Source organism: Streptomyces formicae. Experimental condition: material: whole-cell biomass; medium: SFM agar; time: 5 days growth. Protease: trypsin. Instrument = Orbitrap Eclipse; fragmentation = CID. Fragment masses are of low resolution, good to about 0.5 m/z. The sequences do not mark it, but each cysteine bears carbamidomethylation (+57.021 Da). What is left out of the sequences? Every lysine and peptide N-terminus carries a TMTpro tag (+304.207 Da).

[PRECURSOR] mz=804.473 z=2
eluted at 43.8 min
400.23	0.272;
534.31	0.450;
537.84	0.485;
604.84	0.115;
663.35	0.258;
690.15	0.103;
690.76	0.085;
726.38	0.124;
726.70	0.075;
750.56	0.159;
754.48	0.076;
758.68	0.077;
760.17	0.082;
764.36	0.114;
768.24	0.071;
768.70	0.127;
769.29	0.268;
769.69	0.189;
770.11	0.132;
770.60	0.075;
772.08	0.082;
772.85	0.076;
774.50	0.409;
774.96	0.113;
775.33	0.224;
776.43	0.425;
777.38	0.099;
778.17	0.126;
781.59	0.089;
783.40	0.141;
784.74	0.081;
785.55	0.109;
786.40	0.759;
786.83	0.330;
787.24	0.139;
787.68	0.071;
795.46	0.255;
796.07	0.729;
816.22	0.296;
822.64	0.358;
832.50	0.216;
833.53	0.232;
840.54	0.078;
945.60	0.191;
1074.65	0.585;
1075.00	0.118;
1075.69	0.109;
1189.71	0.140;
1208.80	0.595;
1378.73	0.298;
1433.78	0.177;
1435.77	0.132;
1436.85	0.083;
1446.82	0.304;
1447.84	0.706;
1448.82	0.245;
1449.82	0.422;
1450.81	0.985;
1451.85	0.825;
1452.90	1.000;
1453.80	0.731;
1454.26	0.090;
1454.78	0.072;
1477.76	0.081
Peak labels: y(3) at 400.23 | y(4) at 832.50 | y(5) at 945.60 | y(6) at 1074.65 | y(6)(2+) at 537.84 | y(7) at 1189.71 | b(2) at 534.31 | b(3) at 663.35 | b(4) at 776.43 | b(5) at 1208.80 | b(5)(2+) at 604.84 | b(7) at 1433.78 | prec-H2O(2+) at 795.46 | b(4)+i at 777.38
Ranked matches:
1) NDELKPQR | 99%
Mods: only the fixed ones
Chemical formula: C57[13C]14H120N16[15N]4O21
Theoretical neutral mass: 1606.9288 Da
Bonds covered: 6 of 7
Taxon: Streptomyces formicae
Order not fixed by the main ion series: P6-Q7